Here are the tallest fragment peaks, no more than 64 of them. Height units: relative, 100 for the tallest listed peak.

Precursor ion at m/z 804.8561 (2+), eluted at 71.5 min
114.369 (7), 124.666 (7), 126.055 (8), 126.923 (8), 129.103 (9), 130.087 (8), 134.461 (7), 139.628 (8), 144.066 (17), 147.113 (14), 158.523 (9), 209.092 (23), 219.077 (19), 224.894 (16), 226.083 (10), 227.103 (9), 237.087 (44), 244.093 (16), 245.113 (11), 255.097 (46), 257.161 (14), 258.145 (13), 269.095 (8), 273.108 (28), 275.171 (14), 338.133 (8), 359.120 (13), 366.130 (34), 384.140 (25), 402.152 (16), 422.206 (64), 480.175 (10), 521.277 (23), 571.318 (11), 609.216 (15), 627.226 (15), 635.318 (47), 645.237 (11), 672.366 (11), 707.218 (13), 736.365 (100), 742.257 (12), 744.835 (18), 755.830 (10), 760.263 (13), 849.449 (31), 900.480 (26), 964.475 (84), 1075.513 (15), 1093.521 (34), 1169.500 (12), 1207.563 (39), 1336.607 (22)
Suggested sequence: [Acetyl]-ETENEDLTNVM[Oxidation]QK
Conf.: strong
Other candidates: none in contention
Monoisotopic mass: 1607.6985 Da; Explained intensity: 75%; Cleavages seen: 11 of 12; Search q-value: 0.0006; Protein match: GH01576p (msk, Q86NK4); Location: 554-566; Neutral mass: 1607.698 Da; Residues whose order the peaks leave open: E1-T2
Annotated peaks: 736.365: y6, 964.475: y8, 422.206: y3, 635.318: y5, 255.097: b2-H2O, 1207.563: y10, 1093.521: y9, 849.449: y7, 273.108: b2, 900.480: y8-CH4SO, 384.140: b3-H2O, 521.277: y4, 1336.607: y11, 144.066: a1, 402.152: b3, 244.093: int. EN, 627.226: b5-H2O, 1075.513: y9-H2O, 275.171: y2, 147.113: y1, 257.161: y2-H2O, 359.120: int. NED, 760.263: b6, 258.145: y2-NH3, 742.257: b6-H2O, 1169.500: b10-H2O, 571.318: y5-CH4SO, 672.366: y6-CH4SO, 645.237: b5, 245.113: a2, 226.083: int. EN-H2O, 129.103: y1-H2O, 130.087: y1-NH3

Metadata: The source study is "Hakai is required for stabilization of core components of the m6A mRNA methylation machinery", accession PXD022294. The specimen is from Drosophila melanogaster. Sample conditions: strain: S2R+; material: cells; genotype: control knockdown (lacZ dsRNA). Enzymatic digestion was performed using trypsin. MS2 spectra: HCD, acquired on Q Exactive Plus.